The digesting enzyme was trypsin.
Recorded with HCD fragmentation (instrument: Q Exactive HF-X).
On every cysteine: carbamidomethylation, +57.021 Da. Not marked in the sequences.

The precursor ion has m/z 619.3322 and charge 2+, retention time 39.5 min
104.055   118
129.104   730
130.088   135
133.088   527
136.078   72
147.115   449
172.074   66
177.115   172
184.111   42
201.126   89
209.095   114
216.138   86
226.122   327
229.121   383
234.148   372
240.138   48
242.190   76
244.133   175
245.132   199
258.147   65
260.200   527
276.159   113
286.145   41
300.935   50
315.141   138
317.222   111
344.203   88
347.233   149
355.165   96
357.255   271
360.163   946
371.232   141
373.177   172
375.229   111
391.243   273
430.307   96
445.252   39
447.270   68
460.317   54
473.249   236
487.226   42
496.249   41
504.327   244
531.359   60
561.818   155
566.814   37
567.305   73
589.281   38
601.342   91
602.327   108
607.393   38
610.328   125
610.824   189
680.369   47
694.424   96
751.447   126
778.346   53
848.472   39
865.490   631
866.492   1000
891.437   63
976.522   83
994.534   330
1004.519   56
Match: DKENGSFLLSK
Estimated confidence: confident, 99%
Modifications: none | Theoretical neutral mass: 1236.6350 Da | Intensity explained: 40% | Stretches of unproven order: none
Interpreted peaks:
129.104	y1-H2O
130.088	y1-NH3
147.115	y1
216.138	a2
226.122	b2-H2O
234.148	y2
244.133	b2
347.233	y3
355.165	b3-H2O
373.177	b3
460.317	y4
487.226	b4
561.818	y10++
607.393	y5
610.328	p-H2O++
610.824	p-NH3++
694.424	y6
751.447	y7
778.346	b7
865.490	y8
891.437	b8
976.522	y9-H2O
994.534	y9
1004.519	b9